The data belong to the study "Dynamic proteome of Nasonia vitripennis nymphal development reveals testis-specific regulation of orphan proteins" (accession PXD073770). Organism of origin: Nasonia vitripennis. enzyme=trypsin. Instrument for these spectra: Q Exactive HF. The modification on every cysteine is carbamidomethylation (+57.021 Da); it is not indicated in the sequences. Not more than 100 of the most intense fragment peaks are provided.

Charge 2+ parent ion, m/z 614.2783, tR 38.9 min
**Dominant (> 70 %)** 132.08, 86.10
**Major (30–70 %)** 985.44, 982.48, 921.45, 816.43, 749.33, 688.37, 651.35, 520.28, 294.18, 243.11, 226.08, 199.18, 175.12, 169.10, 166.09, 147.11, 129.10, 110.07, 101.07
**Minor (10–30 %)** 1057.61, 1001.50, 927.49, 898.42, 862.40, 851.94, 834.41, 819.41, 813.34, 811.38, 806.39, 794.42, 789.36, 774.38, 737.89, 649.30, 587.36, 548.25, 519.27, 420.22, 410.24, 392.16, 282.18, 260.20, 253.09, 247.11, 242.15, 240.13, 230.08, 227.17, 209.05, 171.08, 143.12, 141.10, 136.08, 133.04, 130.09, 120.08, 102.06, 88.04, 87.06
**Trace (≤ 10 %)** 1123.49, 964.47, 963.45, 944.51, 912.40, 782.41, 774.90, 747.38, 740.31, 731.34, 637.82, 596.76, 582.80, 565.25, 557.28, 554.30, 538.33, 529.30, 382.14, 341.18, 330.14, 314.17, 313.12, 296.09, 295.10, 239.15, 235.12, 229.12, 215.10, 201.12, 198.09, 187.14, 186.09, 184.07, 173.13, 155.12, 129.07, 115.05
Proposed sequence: NQSSCPFM[+15.9949]IK 99%
Explained intensity: 37%
Bond coverage: 7 of 9
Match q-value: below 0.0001
Protein: Cullin family profile domain-containing protein (100123007, A0A7M7HA55)
Organism: Nasonia vitripennis
Observed mass: 1226.542 Da
Assignments: imm L/I = 86.10 | a1 = 87.06 | imm Q = 101.07 | imm F = 120.08 | y1-H2O = 129.10 | y1-NH3 = 130.09 | imm C(cam) = 133.04 | y1 = 147.11 | b2-NH3 = 226.08 | b2 = 243.11 | y2 = 260.20 | b3-NH3 = 313.12 | b3 = 330.14 | int(PFM[+15.9949]) = 392.16 | y9-H2O^2 = 548.25 | y4 = 554.30 | y5-CH4SO = 587.36 | y5 = 651.35 | y6-CH4SO = 747.38 | y6 = 811.38 | y7-CH4SO = 834.41 | y7 = 898.42 | y8-CH4SO = 921.45 | y8 = 985.44